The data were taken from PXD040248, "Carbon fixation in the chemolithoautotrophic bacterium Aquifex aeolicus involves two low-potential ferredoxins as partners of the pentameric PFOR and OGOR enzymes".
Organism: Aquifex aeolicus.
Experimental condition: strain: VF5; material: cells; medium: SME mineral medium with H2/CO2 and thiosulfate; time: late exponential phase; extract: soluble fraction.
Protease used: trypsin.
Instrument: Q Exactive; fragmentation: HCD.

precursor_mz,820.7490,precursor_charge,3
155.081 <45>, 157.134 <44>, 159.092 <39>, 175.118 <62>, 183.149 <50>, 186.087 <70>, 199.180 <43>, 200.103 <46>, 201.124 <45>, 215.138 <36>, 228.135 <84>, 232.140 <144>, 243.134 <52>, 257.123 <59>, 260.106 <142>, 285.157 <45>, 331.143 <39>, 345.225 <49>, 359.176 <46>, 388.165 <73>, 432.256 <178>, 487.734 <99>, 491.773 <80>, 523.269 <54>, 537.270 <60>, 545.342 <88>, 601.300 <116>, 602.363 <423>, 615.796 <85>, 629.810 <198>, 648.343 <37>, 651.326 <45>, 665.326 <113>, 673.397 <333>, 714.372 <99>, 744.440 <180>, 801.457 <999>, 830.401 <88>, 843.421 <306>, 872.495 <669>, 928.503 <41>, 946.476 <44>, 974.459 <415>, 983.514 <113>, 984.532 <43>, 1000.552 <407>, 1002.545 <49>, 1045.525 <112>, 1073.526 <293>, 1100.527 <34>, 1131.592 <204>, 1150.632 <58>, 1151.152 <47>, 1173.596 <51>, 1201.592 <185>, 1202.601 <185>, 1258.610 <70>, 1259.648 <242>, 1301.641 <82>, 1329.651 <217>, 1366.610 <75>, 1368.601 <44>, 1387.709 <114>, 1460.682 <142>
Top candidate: SEREVLEMVQGAMQAGAAGLSIGR - very strong
Molecular formula: C101H174N32O35S2; Precursor mass error: -0.4 ppm; Bond coverage: 19 of 23; Measured neutral mass: 2459.225 Da
Labelled peaks: y1 (175.118), internal QG (186.087), internal QA (200.103), internal LS (201.124), internal LE-CO (215.138), internal VQ (228.135), y2 (232.140), internal LE (243.134), internal QGA (257.123), internal MQ (260.106), internal VQG (285.157), internal AMQ (331.143), y3 (345.225), internal MVQ (359.176), internal QGAM (388.165), y4 (432.256), b8++ (487.734), y11-H2O++ (491.773), b9++ (537.270), y5 (545.342), b5 (601.300), y6 (602.363), b11++ (629.810), b12++ (665.326), y7 (673.397), b6 (714.372), y8 (744.440), y9 (801.457), b15++ (830.401), b7 (843.421), y10 (872.495), b8 (974.459), y11-NH3 (983.514), y11 (1000.552), b9 (1073.526), y12 (1131.592), a10 (1173.596), b10 (1201.592), b10 iso1 (1202.601), b11 (1258.610), y14 (1259.648), b12 (1329.651), y15 (1387.709), b13 (1460.682)